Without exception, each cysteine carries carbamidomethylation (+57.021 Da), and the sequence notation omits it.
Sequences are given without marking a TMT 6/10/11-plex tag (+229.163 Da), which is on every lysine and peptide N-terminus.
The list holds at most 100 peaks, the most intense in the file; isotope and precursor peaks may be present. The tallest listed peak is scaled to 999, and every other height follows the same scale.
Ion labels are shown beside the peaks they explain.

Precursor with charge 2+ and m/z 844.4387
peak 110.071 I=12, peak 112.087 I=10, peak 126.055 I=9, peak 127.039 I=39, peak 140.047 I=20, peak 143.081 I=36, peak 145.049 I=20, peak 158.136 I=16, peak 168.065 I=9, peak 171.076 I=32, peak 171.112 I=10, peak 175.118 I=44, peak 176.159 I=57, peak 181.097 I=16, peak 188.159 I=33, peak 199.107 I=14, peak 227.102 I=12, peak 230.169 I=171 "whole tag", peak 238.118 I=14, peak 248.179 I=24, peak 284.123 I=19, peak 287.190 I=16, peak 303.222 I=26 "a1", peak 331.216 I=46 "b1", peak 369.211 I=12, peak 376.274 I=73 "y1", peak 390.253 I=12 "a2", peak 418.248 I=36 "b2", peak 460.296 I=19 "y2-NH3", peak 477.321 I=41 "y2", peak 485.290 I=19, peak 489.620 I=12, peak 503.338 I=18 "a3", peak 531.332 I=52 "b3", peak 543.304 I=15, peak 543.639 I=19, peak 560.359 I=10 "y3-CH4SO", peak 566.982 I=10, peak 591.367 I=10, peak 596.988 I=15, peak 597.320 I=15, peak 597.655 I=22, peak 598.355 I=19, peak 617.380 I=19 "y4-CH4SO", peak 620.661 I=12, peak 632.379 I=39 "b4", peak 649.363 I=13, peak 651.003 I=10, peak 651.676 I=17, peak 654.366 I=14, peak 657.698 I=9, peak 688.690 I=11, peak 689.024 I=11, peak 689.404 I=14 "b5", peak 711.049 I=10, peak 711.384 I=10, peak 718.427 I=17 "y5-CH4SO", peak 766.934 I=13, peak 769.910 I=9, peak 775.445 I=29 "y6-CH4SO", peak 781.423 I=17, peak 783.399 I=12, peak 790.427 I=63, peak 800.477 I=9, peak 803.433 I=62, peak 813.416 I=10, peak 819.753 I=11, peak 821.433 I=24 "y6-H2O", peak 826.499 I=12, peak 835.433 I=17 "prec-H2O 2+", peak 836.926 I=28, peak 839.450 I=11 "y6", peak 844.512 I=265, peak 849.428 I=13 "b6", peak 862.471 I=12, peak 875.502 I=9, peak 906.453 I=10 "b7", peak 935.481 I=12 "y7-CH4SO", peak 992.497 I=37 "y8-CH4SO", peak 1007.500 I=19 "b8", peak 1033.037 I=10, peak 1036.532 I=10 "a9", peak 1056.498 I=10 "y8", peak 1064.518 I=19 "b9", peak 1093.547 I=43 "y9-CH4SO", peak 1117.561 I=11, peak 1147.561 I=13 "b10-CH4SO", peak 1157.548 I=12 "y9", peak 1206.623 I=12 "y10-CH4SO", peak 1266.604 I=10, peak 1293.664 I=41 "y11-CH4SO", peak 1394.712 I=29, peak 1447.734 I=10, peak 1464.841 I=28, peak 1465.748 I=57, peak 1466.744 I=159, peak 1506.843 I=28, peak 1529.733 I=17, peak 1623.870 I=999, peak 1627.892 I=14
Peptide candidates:
#1 TSLTGCGTGM(+15.99)TK | confident
Modifications: oxidation on M10 | Elemental formula: C63[13C]8H124N16[15N]2O24S2 | Matched intensity: 26% | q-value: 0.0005 | Species: Nematostella vectensis | Neutral mass: 1686.863 Da

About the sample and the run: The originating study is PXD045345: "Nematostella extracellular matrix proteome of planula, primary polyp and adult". Biological source: Nematostella vectensis. The sample: material: decellularized mesoglea (extracellular matrix). Digestion: trypsin. The experiment used Q Exactive as its mass spectrometer.